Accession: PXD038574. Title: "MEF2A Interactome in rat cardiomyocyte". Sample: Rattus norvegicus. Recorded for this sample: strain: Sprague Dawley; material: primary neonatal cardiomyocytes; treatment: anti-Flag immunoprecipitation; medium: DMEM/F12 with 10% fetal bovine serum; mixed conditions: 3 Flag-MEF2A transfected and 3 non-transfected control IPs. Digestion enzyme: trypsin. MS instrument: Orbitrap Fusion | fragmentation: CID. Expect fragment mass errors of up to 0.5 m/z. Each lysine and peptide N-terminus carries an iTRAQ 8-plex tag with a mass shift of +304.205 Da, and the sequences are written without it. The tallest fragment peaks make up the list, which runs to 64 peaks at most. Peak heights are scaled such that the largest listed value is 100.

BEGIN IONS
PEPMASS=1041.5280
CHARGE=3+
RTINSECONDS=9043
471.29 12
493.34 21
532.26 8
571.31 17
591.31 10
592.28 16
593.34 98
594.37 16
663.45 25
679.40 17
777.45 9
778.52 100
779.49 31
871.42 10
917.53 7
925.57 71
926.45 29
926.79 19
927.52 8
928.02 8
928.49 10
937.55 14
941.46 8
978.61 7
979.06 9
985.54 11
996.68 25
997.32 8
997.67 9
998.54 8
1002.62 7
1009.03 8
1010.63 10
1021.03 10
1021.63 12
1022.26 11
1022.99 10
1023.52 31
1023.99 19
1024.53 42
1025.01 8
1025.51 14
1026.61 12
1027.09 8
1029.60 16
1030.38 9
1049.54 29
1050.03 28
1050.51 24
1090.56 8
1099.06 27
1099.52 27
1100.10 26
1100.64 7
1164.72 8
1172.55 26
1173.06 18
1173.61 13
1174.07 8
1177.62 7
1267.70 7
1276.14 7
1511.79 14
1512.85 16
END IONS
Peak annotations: y4 778.52; y5 925.57; y6 1024.53; y8 1267.70; y14++ 978.61; b3 679.40; b10 1511.79; b12++ 871.42; b15++ 1049.54; b16++ 1099.06; b17++ 1172.55; y3-H2O 663.45; y17-H2O++ 1164.72; y4 isotope 779.49; y5 isotope 926.45; b10 isotope 1512.85
Likeliest peptide: NM[Oxidation]IPFDQMTIDDLNEVFPETK at M+1
Confidence: fair